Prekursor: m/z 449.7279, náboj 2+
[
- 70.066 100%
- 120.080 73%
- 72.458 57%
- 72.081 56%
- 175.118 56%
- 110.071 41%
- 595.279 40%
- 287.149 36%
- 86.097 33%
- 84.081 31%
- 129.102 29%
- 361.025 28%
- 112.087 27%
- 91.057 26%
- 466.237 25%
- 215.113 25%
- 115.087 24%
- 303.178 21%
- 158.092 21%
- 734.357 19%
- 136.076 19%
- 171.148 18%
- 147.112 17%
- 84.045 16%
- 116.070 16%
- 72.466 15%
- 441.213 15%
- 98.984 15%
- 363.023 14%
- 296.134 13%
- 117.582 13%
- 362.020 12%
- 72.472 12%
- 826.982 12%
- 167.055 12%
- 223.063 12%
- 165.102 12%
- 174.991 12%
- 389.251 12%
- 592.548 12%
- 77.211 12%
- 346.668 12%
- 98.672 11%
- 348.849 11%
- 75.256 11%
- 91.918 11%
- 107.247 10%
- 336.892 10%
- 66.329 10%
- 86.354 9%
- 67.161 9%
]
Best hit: FREYAGR, probable, 95%
PTMs: none
Chemical formula: C40H59N13O11
Mass error: -5.0 ppm
Matched intensity: 34%
Species: Nitrospira moscoviensis
Precursor neutral mass: 897.441 Da
Ion assignments:
120.08	F immonium
175.12	y1
595.28	y5
287.15	b2-NH3
112.09	R-NH3 immonium
466.24	y4
215.11	y2-NH3
303.18	y3
158.09	y1-NH3
734.36	y6-NH3
136.08	Y immonium
84.05	E-H2O immonium
441.21	precursor-NH3++

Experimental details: Derived from Nitrospira moscoviensis. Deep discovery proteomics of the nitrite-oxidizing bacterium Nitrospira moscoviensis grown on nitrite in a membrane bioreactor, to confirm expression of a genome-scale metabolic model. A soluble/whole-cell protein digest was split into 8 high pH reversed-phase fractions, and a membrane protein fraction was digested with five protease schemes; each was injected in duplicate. Proteins were subjected to digestion with trypsin. The mass spectrometer used for acquisition was Q Exactive.